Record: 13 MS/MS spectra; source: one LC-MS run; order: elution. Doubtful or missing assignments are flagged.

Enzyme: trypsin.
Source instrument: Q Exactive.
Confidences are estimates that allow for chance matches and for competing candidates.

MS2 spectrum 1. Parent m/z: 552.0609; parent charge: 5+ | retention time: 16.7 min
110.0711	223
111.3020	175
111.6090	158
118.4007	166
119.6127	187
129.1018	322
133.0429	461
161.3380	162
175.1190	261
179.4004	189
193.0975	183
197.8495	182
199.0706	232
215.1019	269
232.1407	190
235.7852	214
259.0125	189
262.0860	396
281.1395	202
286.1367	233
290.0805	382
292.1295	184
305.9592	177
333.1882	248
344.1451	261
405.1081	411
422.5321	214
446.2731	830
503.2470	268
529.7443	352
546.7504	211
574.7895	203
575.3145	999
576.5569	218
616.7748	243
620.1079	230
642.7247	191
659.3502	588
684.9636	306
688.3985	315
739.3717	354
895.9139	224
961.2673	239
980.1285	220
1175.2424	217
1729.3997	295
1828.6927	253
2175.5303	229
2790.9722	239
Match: C[+57.0215]EDAESRPAC[+57.0215]DKDKPPPNIELTGR selected as M+1 (85%)
Modified residues: carbamidomethylation on C1 and carbamidomethylation on C10
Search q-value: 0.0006
Peak identities: y5+ 575.31 | y4+ 446.27 | a1+ 133.04 | b3+ 405.11 | a2+ 262.09 | b2+ 290.08 | y6+ 688.40 | y1+ 175.12 | y3+ 333.19 | y2+ 232.14

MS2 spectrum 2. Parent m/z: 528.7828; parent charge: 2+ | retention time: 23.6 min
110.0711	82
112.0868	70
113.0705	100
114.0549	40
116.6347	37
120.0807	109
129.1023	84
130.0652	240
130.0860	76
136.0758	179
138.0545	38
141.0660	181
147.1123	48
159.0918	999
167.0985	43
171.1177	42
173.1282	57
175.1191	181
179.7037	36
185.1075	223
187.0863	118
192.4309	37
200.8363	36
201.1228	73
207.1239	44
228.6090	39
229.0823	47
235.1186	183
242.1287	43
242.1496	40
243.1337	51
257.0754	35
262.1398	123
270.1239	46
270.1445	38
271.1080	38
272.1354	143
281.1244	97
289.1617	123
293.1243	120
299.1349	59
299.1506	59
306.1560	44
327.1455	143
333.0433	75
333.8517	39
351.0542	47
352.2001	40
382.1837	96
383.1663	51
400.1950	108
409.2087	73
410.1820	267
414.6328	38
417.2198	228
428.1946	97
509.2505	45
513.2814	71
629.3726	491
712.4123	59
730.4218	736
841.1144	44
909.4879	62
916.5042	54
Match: [+26.0157]-GGWTVIQNR (90%)
Modified residues: an acetaldehyde adduct on the N-terminus
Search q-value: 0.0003
Peak identities: W immonium 159.09 | y6+ 730.42 | y5+ 629.37 | b4-H2O+ 410.18 | y3+ 417.22 | y1+ 175.12 | b2+ 141.07 | b3+ 327.15 | y2-NH3+ 272.14 | y2+ 289.16 | y3-NH3+ 400.20 | a2+ 113.07 | b4+ 428.19 | int TV 201.12 | y4-NH3+ 513.28 | R-NH3 immonium 112.09 | y6-H2O+ 712.41 | a3+ 299.15 | int TV-CO 173.13 | y7+ 916.50 | b5-H2O+ 509.25 | int IQ 242.15

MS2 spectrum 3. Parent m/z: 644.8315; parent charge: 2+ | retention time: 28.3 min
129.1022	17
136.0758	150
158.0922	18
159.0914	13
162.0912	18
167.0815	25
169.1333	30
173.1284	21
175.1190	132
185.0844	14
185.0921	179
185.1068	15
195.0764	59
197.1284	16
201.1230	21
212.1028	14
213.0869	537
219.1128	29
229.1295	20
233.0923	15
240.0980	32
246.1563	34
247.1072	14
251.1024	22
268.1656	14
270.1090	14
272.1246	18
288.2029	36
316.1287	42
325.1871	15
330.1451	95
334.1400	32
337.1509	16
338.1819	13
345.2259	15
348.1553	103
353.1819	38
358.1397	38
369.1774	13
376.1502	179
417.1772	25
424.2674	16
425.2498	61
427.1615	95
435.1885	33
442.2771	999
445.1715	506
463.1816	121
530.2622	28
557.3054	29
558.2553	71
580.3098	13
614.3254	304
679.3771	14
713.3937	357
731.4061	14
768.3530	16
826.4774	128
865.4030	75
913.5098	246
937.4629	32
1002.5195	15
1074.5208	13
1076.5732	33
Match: [+26.0157]-EGYSLVGDPVAR (85%)
Modified residues: an acetaldehyde adduct on the N-terminus
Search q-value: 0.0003
Peak identities: y4+ 442.28 | b2+ 213.09 | b4-H2O+ 445.17 | y7+ 713.39 | y6+ 614.33 | y9+ 913.51 | a2+ 185.09 | b3+ 376.15 | Y immonium 136.08 | y1+ 175.12 | y8+ 826.48 | b4+ 463.18 | a3+ 348.16 | b5-H2O+ 558.26 | y4-NH3+ 425.25 | b2-H2O+ 195.08 | b3-H2O+ 358.14 | y2+ 246.16 | y10+ 1076.57 | a4+ 435.19 | int PV-CO 169.13 | y5+ 557.31 | int YS 251.10 | int SL 201.12 | int SL-CO 173.13 | y2-NH3+ 229.13 | y1-NH3+ 158.09 | int VGD 272.12 | int PV 197.13 | y4-H2O+ 424.27 | y3+ 345.23 | int YS-H2O 233.09 | int PVA 268.17 | int GDP 270.11 | int VGDP 369.18

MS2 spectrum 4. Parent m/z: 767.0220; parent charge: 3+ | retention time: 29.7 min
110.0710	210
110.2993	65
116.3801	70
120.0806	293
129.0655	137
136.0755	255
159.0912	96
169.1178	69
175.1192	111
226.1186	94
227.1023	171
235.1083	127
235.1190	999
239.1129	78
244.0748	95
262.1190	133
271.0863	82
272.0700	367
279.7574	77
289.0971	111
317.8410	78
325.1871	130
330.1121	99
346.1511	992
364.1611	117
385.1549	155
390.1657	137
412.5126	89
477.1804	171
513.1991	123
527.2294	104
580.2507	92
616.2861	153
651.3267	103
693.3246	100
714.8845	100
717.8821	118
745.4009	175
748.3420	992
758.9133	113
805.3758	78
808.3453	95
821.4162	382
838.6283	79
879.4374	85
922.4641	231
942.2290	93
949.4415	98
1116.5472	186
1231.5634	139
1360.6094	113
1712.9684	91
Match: QC[+57.0215]IFNYLEN[+0.9840]GHTPYREEK (90%)
Modified residues: carbamidomethylation on C2 and deamidation on N9
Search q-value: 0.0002
Peak identities: y6+ 821.42 | b2-NH3+ 272.07 | F immonium 120.08 | Y immonium 136.08 | y7+ 922.46 | H immonium 110.07 | y9+ 1116.55 | b3-NH3+ 385.15 | y10++ 616.29 | y10+ 1231.56 | y11+ 1360.61 | b2+ 289.10 | y15++ 949.44 | b6-H2O+ 808.35 | b2-H2O+ 271.09

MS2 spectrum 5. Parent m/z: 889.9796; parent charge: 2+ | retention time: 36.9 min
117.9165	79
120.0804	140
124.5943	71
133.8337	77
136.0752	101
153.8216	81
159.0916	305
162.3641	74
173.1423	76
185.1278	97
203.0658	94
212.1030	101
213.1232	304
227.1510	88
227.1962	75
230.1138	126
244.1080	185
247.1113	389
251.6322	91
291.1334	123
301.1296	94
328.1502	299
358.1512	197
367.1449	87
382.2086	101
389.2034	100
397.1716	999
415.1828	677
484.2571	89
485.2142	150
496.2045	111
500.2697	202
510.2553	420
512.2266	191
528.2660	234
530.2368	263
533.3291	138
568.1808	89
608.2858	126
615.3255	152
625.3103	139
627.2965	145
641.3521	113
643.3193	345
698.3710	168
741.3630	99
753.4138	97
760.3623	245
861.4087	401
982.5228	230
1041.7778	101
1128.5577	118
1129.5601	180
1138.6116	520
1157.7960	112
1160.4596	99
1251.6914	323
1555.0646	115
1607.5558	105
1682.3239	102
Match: [+26.0157]-VSDSLIGVTQGYSVTVK (90%)
Modified residues: an acetaldehyde adduct on the N-terminus
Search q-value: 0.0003
Peak identities: b4-H2O+ 397.17 | b4+ 415.18 | y11+ 1138.61 | b5-H2O+ 510.26 | y12+ 1251.69 | b2+ 213.12 | b3+ 328.15 | b5+ 528.27 | y9+ 982.52 | a5+ 500.27 | b7+ 698.37 | y5+ 533.33 | int TQ 230.11 | b6+ 641.35 | Y immonium 136.08 | int TQ-H2O 212.10 | a2+ 185.13 | y7+ 753.41 | int SD 203.07

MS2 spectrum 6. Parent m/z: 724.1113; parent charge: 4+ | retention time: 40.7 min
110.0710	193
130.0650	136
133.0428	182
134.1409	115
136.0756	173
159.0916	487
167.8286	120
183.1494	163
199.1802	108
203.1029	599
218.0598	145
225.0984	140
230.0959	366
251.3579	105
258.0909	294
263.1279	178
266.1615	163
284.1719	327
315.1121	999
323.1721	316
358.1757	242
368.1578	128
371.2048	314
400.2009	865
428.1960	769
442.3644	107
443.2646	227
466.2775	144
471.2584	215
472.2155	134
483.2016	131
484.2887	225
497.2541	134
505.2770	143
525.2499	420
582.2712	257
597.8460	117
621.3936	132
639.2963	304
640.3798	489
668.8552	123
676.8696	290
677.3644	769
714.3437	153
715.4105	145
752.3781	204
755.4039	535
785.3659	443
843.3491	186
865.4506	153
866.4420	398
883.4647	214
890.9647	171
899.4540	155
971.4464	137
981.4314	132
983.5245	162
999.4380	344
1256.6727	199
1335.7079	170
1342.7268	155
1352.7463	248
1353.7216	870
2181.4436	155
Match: WSSPPQC[+57.0215]VGLPC[+57.0215]GLPPYIQN[+0.9840]GVISHK selected as M+1 (90%)
Modified residues: carbamidomethylation on C7, carbamidomethylation on C12 and deamidation on N20
Peak identities: int PC[+57.0215]G 315.11 | y12+ 1353.72 | int GLPC[+57.0215] 428.20 | y12++ 677.36 | y7+ 755.40 | y6+ 640.38 | W immonium 159.09 | int PC[+57.0215]GLP 525.25 | y8-NH3+ 866.44 | b9+ 999.44 | y2+ 284.17 | int PPQ 323.17 | y3+ 371.20 | int PPQC[+57.0215]VG 639.30 | int PPQC[+57.0215]V 582.27 | int PPY 358.18 | y4+ 484.29 | int LPPY 471.26 | y8+ 883.46 | y11+ 1256.67 | H immonium 110.07 | b7+ 843.35 | C(cam) immonium 133.04 | Y immonium 136.08 | y16++ 890.96 | y12-H2O+ 1335.71 | y2-H2O+ 266.16 | int PPYIQN[+0.9840] 714.34 | y8-H2O+ 865.45 | y4-H2O+ 466.28 | a9+ 971.45 | b9-H2O+ 981.43 | int PPQC[+57.0215] 483.20 | y12-NH3++ 668.86

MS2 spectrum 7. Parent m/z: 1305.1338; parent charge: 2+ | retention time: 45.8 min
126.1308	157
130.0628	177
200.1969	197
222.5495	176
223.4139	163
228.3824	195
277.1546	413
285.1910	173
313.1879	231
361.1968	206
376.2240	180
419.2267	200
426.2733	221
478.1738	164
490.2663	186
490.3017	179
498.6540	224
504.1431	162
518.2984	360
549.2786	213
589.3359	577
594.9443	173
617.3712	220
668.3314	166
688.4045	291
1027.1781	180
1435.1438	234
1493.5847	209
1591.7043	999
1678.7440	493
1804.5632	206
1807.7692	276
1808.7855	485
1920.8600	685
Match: LYVAAAVIESPGGEMEEAELTSWR selected as M+1 (90%)
Modified residues: none
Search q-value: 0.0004
Peak identities: y14+ 1591.70 | y17+ 1920.86 | b6+ 589.34 | y15+ 1678.74 | y16+ 13C 1808.79 | b2+ 277.15 | b5+ 518.30 | b7+ 688.40 | y16+ 1807.77 | int VAAA 313.19 | y4+ 549.28 | y2+ 361.20 | b3+ 376.22 | a5+ 490.30

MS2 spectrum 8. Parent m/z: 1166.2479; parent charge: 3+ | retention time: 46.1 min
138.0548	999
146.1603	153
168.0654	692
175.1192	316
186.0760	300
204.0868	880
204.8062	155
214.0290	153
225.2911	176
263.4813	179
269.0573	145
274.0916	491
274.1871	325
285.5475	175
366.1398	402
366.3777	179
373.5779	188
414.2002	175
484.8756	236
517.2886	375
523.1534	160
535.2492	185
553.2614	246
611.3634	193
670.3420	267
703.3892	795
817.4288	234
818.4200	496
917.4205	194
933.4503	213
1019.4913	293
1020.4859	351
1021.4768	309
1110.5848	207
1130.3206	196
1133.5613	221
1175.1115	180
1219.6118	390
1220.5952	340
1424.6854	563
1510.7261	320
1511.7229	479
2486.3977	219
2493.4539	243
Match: ESGPSLVKPSQTLSLTC[+57.0215]TVSGFSLSDN[+0.9840]SVGWVR (90%)
Modified residues: carbamidomethylation on C17 and deamidation on N27
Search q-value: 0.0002
Peak identities: y6+ 703.39 | y13+ 1424.69 | y7+ 818.42 | y14+ 1511.72 | y4+ 517.29 | y9+ 1020.49 | y11+ 1220.60 | y2+ 274.19 | b30-NH3++ 1510.73 | y1+ 175.12 | b7+ 670.34 | b6-H2O+ 553.26 | y10+ 1133.56 | y8+ 933.45 | b11+ 1110.58 | int PSQT 414.20

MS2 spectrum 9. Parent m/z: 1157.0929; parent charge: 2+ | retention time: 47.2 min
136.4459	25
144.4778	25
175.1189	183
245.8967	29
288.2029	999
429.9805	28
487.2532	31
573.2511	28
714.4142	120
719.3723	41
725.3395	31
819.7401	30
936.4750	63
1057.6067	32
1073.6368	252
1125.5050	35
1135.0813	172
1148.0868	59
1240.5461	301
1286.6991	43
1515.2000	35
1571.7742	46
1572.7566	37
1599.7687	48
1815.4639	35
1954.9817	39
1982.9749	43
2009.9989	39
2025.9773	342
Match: ALQEATYQTPDFIVPLTDLR with a sodium ion in place of a proton (+21.982 Da) (unlocalised) (40%)
Peak identities: y2+ 288.20 | b18+ 2025.98 | b11+ 1240.55 | y9+ 1073.64 | y1+ 175.12 | y6+ 714.41 | p-H2O++ 1148.09 | b14+ 1599.77 | a14+ 1571.77 | y17-H2O+ 1982.97 | y4-NH3+ 487.25

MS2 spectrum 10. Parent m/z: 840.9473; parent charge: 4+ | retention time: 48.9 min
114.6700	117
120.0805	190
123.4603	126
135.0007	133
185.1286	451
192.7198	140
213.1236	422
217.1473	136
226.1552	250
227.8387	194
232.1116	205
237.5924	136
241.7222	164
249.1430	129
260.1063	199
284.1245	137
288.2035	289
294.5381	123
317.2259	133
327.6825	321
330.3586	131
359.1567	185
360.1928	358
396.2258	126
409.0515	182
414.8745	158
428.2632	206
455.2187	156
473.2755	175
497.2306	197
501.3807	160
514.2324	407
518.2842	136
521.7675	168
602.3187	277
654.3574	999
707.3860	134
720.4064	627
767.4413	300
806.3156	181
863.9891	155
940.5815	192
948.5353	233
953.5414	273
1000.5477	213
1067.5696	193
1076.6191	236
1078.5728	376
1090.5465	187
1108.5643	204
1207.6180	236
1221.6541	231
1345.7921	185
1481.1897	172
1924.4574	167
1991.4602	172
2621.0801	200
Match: C[+57.0215]VASNAYGVAQSVVNLSVHGPPVVSVLPEGPVR selected as M+2 (55%)
Peak identities: y6+ 654.36 | y6++ 327.68 | y7+ 767.44 | y9+ 953.54 | y4+ 428.26 | a2+ 232.11 | b2+ 260.11 | y13+ 1345.79 | b8-NH3+ 806.32 | int PEG 284.12

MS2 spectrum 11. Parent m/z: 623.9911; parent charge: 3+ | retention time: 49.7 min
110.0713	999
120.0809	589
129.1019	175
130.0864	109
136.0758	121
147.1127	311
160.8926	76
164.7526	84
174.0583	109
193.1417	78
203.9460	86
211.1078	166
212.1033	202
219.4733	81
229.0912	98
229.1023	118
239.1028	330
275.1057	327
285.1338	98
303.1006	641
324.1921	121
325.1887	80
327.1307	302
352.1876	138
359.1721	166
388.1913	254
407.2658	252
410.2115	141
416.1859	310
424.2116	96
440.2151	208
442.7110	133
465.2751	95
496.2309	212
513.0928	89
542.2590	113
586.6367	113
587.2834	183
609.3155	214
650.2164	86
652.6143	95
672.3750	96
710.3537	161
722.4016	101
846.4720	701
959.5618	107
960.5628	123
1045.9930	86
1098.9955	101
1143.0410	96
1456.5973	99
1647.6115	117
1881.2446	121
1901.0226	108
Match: [+26.0157]-M[+15.9949]ELPNFHIPDNLFLK (90%)
Modified residues: an acetaldehyde adduct on the N-terminus and oxidation on M1
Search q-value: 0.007
Peak identities: H immonium 110.07 | y7+ 846.47 | b2+ 303.10 | F immonium 120.08 | b2-CH4SO+ 239.10 | a2+ 275.11 | y1+ 147.11 | b3+ 416.19 | int PDN 327.13 | a3+ 388.19 | y3+ 407.27 | int PNFHI 609.32 | int PNFH 496.23 | int IPDN 440.22 | int PN 212.10 | int PDNLF 587.28 | y1-H2O+ 129.10 | int PNF 359.17 | b6-CH4SO+ 710.35 | b3-CH4SO+ 352.19 | y8+ 13C 960.56 | y1-NH3+ 130.09 | b1+ 174.06 | y8+ 959.56 | int FH 285.13 | int LPN 325.19

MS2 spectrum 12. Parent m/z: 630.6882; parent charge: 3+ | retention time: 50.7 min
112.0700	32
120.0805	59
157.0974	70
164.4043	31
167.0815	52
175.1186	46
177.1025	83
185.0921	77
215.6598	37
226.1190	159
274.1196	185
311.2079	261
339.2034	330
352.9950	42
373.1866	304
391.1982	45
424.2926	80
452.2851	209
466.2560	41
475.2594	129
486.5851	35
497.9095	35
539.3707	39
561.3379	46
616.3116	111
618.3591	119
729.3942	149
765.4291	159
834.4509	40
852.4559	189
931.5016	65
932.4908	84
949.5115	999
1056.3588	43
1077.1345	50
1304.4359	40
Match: [+57.0215]-FSVPAGILVPSFGTLTAR (75%)
Peak identities: y9+ 949.51 | int PAGI 339.20 | b3-H2O+ 373.19 | int PAGIL 452.29 | y8+ 852.46 | b2-H2O+ 274.12 | int PAG 226.12 | y7+ 765.43 | b7+ 729.39 | y9++ 475.26 | y6+ 618.36 | b6+ 616.31 | y9-NH3+ 932.49 | a1+ 177.10 | int PS 185.09 | int PS-CO 157.10 | y9-H2O+ 931.50 | F immonium 120.08 | int PS-H2O 167.08 | y1+ 175.12 | y5+ 561.34 | b3+ 391.20 | y9-H2O++ 466.26 | y8-H2O+ 834.45

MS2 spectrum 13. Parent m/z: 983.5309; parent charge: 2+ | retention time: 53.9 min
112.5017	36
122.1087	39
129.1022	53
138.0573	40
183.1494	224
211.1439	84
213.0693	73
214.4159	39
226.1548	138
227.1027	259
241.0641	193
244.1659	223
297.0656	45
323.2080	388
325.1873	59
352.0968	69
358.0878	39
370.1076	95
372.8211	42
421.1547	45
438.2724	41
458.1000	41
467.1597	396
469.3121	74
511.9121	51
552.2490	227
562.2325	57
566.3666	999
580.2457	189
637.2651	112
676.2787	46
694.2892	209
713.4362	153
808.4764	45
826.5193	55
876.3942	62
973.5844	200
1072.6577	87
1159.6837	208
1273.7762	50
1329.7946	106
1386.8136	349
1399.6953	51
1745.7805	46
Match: C[+39.9949]PEPLGGLSVFIFPPKPK (75%)
Peak identities: y5+ 566.37 | b4+ 467.16 | int PPK 323.21 | y13+ 1386.81 | int PE 227.10 | a5+ 552.25 | int PL-CO 183.15 | y2+ 244.17 | b7+ 694.29 | y10+ 1159.68 | y8+ 973.58 | b2+ 241.06 | b5+ 580.25 | y6+ 713.44 | y2-H2O+ 226.15 | b6+ 637.27 | y12+ 1329.79 | b3+ 370.11 | y9+ 1072.66 | int PL 211.14 | y4+ 469.31 | a2+ 213.07 | b3-H2O+ 352.10 | b9-H2O+ 876.39 | int PLGG 325.19 | b5-H2O+ 562.23 | y7+ 826.52 | y1-H2O+ 129.10 | b7-H2O+ 676.28 | int PLGGL 438.27